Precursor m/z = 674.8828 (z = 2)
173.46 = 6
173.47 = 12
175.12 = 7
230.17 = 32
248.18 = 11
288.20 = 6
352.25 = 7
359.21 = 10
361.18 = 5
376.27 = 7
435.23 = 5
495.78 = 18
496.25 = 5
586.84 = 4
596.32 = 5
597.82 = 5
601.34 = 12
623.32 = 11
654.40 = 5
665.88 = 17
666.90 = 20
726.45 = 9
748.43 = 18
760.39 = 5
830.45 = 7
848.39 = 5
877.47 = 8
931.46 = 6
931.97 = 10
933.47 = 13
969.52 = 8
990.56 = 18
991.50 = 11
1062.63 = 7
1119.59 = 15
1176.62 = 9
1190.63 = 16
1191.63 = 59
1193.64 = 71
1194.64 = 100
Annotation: whole tag at 230.17 | b1+ at 359.21 | y1+ at 376.27 | y7++ at 495.78 | b3+ at 623.32 | precursor-H2O++ at 665.88 | y5+ at 726.45 | y6+ at 877.47 | y7+ at 990.56
Possible identities: {"[+229.1629]-EIEVGHGK[+229.1629] with a sodium ion in place of a proton (+21.982 Da) (unlocalised)": 0.90}
Source protein: 40S ribosomal protein S7 (CTHT_0021240, G0S8C4) | Taxon: Chaetomium thermophilum | Observed mass: 1347.751 Da

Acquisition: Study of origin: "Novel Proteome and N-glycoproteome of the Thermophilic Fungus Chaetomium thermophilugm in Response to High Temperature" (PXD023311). Source organism: Thermochaetoides thermophila. The sample: strain: CGMCC 3.17990; material: mycelium; medium: CCM medium; time: 3 days growth; temperature: 30, 50 and 55 °C mixed in one TMT set; fraction: 11. Proteins were cut into peptides with trypsin. The instrument was Q Exactive Plus, and the fragmentation method was HCD.